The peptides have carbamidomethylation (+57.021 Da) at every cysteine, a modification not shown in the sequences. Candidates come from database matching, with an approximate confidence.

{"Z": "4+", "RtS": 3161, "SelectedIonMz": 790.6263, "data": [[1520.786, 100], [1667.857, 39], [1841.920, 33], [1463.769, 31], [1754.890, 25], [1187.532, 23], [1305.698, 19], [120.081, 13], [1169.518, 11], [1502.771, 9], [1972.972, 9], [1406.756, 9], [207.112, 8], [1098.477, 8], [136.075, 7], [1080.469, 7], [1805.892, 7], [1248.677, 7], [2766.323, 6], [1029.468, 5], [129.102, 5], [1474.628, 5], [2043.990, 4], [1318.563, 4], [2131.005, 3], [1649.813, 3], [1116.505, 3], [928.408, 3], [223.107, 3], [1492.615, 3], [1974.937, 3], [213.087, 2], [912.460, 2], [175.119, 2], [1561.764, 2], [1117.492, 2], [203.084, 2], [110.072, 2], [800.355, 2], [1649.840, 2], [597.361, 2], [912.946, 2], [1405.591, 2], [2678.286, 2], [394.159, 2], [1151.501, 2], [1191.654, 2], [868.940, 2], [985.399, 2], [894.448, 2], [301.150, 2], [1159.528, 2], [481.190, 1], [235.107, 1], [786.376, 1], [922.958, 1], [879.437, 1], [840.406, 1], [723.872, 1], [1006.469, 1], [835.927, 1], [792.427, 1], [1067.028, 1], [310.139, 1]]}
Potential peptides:
1) (ac)-TSYSYRQTSAMSSFGGTGGGSVRIGSGGVFR, probability 0.99
Modified residues: acetylation on the N-terminus; Chemical formula: C134H207N41O46S; Theoretical neutral mass: 3158.4840 Da; Precursor mass error: -2.5 ppm; Protein: Keratin, type I cytoskeletal 19 (Krt19, P19001); Precursor neutral mass: 3158.476 Da
Peak annotations:
120.081 → Imm-F
136.075 → Imm-Y
175.119 → y1
203.084 → internal AM
207.112 → internal SF-CO
213.087 → b2-H2O
235.107 → internal SF
301.150 → internal GGSV
394.159 → b3
481.190 → b4
723.872 → y16-NH3++
786.376 → precursor-NH3++++
792.427 → y8
800.355 → b6
868.940 → y19-H2O++
912.460 → y20-H2O++
912.946 → y20-NH3++
928.408 → b7
1029.468 → b8
1098.477 → b9-H2O
1116.505 → b9
1159.528 → a10
1169.518 → b10-H2O
1187.532 → b10
1191.654 → y12
1248.677 → y13
1305.698 → y14
1318.563 → b11
1405.591 → b12
1406.756 → y15
1463.769 → y16
1474.628 → b13-H2O
1492.615 → b13
1502.771 → y17-H2O
1520.786 → y17
1649.840 → y18-H2O
1667.857 → y18
1754.890 → y19
1841.920 → y20
1972.972 → y21
2043.990 → y22
2131.005 → y23
2766.323 → y28

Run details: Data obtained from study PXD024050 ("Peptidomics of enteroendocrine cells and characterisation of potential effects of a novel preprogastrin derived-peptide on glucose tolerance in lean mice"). Sample origin: Mus musculus. enzyme=trypsin. Measurements were performed with Q Exactive as the instrument.